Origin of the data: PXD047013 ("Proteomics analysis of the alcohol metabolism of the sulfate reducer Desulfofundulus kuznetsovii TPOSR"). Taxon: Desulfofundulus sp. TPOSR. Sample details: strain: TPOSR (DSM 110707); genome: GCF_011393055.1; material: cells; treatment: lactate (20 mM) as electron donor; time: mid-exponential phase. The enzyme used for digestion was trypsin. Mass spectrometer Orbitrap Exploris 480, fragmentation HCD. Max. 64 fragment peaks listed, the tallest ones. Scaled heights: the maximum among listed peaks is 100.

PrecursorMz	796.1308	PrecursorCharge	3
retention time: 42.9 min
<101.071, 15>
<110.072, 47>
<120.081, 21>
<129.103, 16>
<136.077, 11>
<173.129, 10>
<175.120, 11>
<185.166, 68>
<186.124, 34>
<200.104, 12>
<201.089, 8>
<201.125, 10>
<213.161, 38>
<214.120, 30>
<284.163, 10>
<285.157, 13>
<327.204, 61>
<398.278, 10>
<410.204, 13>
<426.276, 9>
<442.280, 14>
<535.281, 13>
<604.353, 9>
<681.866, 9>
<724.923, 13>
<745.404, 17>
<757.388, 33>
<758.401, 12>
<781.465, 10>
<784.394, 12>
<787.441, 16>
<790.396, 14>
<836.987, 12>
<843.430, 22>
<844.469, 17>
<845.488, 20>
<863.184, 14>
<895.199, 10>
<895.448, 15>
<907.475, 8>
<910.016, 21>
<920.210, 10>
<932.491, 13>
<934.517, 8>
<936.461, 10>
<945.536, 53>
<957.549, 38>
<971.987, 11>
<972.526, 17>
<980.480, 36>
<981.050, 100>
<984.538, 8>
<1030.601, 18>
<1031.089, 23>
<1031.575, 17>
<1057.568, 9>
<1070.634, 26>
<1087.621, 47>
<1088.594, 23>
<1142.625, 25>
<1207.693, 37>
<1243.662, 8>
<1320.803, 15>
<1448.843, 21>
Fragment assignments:
m/z 175.12: y1
m/z 745.40: y7
m/z 844.47: y8
m/z 957.55: y9
m/z 1070.63: y10
m/z 1207.69: y11
m/z 604.35: y11²⁺
m/z 1448.84: y14
m/z 724.92: y14²⁺
m/z 781.47: y15²⁺
m/z 845.49: y16²⁺
m/z 910.02: y17²⁺
m/z 945.54: y18²⁺
m/z 981.05: y19²⁺
m/z 1030.60: y20²⁺
m/z 1087.62: y21²⁺
m/z 213.16: b2
m/z 327.20: b3
m/z 426.28: b4
m/z 186.12: y3-H2O²⁺
m/z 836.99: y16-NH3²⁺
m/z 185.17: a2
m/z 398.28: a4
m/z 201.09: int(AE)
m/z 214.12: int(VN)
m/z 285.16: int(NVA)
m/z 101.07: imm. Q
m/z 110.07: imm. H
Match: LVNVAAEQLGALHILVNNAGITR (99%)
Modifications: none
Chemical formula: C105H180N32O31
Cleavages seen: 14 of 22
From protein: 3-oxoacyl-[acyl-carrier-protein] reductase (SAMN02745219_01234, A0A1M6EL22)
Position in protein: 73-95
Residues whose order the peaks leave open: L1-V2, G10-L12, N17-T22